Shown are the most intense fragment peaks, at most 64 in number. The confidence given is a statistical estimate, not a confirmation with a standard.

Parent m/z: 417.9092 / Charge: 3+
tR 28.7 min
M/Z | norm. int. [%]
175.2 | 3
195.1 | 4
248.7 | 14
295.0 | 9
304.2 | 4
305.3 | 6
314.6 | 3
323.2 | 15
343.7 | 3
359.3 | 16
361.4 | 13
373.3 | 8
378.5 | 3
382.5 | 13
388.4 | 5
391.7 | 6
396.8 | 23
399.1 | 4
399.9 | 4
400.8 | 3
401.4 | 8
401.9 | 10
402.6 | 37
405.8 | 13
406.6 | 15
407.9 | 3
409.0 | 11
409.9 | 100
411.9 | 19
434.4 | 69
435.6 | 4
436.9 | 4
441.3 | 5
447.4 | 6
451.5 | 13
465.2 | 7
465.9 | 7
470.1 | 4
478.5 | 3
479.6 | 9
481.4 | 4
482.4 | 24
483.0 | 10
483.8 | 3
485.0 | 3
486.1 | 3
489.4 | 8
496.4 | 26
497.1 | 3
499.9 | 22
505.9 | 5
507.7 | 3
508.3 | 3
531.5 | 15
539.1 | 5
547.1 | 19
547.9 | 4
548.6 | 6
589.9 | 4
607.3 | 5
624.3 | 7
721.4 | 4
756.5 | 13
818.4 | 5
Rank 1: [TMTpro]-EPPQHALR
Posterior probability: 0.99
Theoretical neutral mass: 1250.7056 Da | Precursor error: +0.1 ppm | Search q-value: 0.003 | Protein's organism: Mus musculus | Precursor neutral mass: 1250.706 Da
Assigned peaks: 409.9: y7++; 434.4: b1+; 496.4: y4+; 359.3: y3+; 531.5: b2+; 248.7: y4++; 756.5: b4+; 361.4: y6++; 483.0: b6++; 624.3: y5+; 447.4: b5++; 818.4: y7+; 721.4: y6+; 175.2: y1+

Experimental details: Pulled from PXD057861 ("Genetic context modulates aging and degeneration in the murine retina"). Sample source (organism): Mus musculus. Recorded for this sample: material: retina; mixed conditions: nine mouse strains at 4, 12 and 18 months, both sexes, plus pooled carrier channel. Digestion enzyme: trypsin. Instrument and fragmentation method: Orbitrap Eclipse, CID. MS2 resolution: low (0.5 m/z tolerance).